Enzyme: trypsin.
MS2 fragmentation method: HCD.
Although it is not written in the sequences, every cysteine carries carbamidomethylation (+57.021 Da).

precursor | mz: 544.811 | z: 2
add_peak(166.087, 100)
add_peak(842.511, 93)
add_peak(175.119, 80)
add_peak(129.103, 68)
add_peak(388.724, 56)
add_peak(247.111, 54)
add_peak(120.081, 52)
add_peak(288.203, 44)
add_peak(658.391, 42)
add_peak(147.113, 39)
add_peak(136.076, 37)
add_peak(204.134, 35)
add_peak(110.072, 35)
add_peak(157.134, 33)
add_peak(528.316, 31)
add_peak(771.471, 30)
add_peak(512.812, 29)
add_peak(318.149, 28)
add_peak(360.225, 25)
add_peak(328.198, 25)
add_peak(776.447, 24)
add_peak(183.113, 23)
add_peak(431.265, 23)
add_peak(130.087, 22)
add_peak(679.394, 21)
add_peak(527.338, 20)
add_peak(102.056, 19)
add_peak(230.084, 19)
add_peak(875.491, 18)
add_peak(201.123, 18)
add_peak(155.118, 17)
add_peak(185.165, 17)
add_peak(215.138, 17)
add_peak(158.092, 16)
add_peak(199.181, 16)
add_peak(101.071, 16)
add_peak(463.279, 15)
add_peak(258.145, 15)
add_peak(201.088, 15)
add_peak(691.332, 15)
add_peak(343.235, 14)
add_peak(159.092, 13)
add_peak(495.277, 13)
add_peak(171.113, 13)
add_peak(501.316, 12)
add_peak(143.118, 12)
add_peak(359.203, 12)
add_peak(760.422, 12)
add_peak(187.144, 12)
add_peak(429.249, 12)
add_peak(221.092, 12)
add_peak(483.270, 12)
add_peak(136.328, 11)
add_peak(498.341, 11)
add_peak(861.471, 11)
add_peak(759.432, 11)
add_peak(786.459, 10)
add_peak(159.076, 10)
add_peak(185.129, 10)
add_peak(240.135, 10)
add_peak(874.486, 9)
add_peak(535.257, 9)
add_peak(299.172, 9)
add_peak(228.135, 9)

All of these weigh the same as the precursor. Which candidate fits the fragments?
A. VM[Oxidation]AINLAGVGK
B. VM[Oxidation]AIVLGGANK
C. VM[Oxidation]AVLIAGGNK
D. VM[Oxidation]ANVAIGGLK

A, namely VM[Oxidation]AINLAGVGK.

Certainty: 99%
Peak annotations: 129.103 -> y1-18; 130.087 -> y1-17; 147.113 -> y1; 183.113 -> b2-64; 204.134 -> y2; 228.135 -> internal AGV; 247.111 -> b2; 299.172 -> internal AIN; 318.149 -> b3; 360.225 -> y4; 431.265 -> y5; 463.279 -> y10-64^2; 495.277 -> y10^2; 512.812 -> precursor-64^2; 658.391 -> y7; 771.471 -> y8; 842.511 -> y9